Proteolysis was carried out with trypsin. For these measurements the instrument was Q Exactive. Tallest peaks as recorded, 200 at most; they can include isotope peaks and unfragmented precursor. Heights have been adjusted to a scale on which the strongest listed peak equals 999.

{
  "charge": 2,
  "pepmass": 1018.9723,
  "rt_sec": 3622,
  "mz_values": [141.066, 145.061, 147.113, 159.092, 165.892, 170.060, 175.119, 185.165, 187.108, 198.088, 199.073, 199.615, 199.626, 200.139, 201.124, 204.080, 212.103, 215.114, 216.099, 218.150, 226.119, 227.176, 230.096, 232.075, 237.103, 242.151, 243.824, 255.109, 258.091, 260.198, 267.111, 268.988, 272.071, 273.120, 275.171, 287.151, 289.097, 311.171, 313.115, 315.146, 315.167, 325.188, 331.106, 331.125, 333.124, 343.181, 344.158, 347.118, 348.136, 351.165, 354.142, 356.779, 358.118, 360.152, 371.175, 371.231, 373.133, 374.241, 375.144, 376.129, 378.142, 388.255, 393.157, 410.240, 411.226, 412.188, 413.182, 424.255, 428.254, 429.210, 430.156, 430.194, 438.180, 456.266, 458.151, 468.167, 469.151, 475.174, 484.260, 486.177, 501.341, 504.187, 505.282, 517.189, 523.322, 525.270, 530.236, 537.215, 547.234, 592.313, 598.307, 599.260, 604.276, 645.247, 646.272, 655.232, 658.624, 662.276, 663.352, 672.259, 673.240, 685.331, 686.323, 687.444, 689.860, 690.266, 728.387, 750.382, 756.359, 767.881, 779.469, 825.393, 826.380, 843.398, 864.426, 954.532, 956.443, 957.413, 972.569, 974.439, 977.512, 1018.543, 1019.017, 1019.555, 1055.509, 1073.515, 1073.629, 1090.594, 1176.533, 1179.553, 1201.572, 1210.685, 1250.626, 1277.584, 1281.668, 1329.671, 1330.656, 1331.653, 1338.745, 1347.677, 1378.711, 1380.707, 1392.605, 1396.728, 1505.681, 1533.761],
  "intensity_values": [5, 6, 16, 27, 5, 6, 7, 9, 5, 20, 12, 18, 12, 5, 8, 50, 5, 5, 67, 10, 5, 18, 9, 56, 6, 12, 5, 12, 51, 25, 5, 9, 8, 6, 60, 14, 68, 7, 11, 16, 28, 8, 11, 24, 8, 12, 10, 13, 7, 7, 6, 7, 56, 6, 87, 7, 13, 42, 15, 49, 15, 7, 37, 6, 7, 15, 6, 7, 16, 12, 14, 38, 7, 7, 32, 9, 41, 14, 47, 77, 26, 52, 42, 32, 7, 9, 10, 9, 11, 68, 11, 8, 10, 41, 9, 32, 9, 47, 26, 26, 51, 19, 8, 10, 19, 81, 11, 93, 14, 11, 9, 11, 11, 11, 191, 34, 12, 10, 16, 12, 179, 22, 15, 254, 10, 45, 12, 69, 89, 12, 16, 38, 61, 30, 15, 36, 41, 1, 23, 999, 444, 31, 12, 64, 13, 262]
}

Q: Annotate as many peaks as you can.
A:
  147.11 y1 +K
  218.15 y2 +A
  275.17 y3 +G
  374.24 y4 +V
  505.28 y5 +M
  592.31 y6 +S
  663.35 y7 +A
  750.38 y8 +S
  864.43 y9 +N
  977.51 y10 +I
  1090.59 y11 +I
  1250.63 y12 +C(+57.02)
  1347.68 y13 +P
  1533.76 y14 +W
  232.08 b2 +C(+57.02)A
  289.10 b3 +G
  376.13 b4 +S
  504.19 b5 +Q
  690.27 b6 +W
  200.14 y2-H2O
  201.12 y2-NH3
  1329.67 y13-H2O
  1330.66 y13-NH3
  358.12 b4-H2O
  486.18 b5-H2O
  672.26 b6-H2O
  673.24 b6-NH3
  204.08 a2
  348.14 a4
  662.28 a6
  145.06 internal GS
  198.09 internal SQ-H2O
  216.10 internal SQ
  227.18 internal II
  230.10 internal PC(+57.02)-CO
  255.11 internal GSQ-H2O
  258.09 internal PC(+57.02)
  273.12 internal GSQ
  287.15 internal QW-CO
  315.15 internal QW
  315.17 internal INS
  344.16 internal AGSQ
  360.15 internal NSAS
  371.18 internal PC(+57.02)I
  428.25 internal IINS
  484.26 internal PC(+57.02)II
  598.31 internal PC(+57.02)IIN
  685.33 internal PC(+57.02)IINS
  159.09 imm(W)
  1331.65 y13-NH3 M+1

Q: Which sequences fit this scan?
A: C(+57.02)AGSQWPC(+57.02)IINSASMVGAK - 0.99
Probably co-isolated: GNITFLDTPGHEAFTMMR, 2+, precursor 1019.48. Ions: y1 175.12, y6 756.36, y10 1176.53, y11 1277.58, y12 1392.61, y13 1505.68